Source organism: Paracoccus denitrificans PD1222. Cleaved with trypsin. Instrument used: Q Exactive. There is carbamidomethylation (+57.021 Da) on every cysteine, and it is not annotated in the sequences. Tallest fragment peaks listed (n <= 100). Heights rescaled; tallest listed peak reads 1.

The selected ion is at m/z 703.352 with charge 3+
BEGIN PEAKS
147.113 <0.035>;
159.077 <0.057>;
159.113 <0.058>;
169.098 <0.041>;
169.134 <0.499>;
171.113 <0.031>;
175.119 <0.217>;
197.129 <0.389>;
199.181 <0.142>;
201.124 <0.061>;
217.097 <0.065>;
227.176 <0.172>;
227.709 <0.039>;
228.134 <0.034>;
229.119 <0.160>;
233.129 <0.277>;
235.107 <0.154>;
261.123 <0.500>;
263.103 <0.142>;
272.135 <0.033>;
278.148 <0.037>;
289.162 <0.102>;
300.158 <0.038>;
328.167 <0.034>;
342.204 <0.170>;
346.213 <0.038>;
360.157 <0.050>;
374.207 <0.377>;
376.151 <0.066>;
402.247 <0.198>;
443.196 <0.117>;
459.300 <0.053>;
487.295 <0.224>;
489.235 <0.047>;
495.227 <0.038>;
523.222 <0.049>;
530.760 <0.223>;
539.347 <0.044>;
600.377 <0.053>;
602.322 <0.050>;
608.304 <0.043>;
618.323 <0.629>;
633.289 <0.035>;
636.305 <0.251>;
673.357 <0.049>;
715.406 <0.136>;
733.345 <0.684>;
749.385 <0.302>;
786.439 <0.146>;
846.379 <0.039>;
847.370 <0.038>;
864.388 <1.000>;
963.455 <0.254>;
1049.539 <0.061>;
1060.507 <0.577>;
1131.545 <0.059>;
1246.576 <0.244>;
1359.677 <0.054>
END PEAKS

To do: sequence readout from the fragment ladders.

The precursor, m/z 703.352 with charge state 3+, has neutral mass 2107.034 Da.

Starting from water plus a proton (19.018), the y series reads from the C-terminus:
y1 175.119: +156.101 = R
y2 289.162: +114.043 = N
y3 402.247: +113.085 = L/I
y5 618.323: +216.076 = a mass that would fit D + T, or E + S
y6 733.345: +115.022 = D
y7 864.388: +131.043 = M
y8 963.455: +99.067 = V
y9 1060.507: +97.052 = P
y10 1131.545: +71.038 = A
y11 1246.576: +115.031 = D
y12 1359.677: +113.101 = L/I
Intact peptide (MH+) less the final y ion: 748.36 = an unread stretch

For the b series, read from the N-terminus and start from a proton (1.007):
b2 263.103: +262.096 = a mass that would fit D + F, or M + M
b3 360.157: +97.054 = P
b4 523.222: +163.065 = Y
b5 636.305: +113.083 = L/I
b6 749.385: +113.080 = L/I

Reading, N- to C-terminus: <262.096>PYLLLDAPVMD<216.076>LNR (unresolved stretches are given as masses). Read L as L or I.

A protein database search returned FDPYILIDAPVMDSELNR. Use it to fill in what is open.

262.096 = FD (calculated 262.095)
216.076 = SE (calculated 216.075)
The whole peptide comes to 2107.030 Da, against 2107.034 measured.

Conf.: 99%
Matched peaks:
169.098  AP internal
169.134  PV-CO internal
175.119  y1
197.129  PV internal
199.181  IL-CO internal
201.124  ID-CO internal
227.176  IL internal
228.134  LN internal
229.119  ID internal
233.129  PY-CO internal
235.107  a2
261.123  PY internal
263.103  b2
272.135  y2-NH3
289.162  y2
300.158  IDA internal
328.167  PVM internal
342.204  LID internal
360.157  b3
374.207  PYI internal
376.151  DPY internal
402.247  y3
443.196  PVMD internal
487.295  PYIL internal
489.235  DPYI internal
495.227  a4
523.222  b4
530.760  y9++
600.377  PYILI internal
618.323  y5
636.305  b5
715.406  PYILID internal
733.345  y6
749.385  b6
846.379  y7-H2O
847.370  y7-NH3
864.388  y7
963.455  y8
1060.507  y9
1131.545  y10
1246.576  y11
1359.677  y12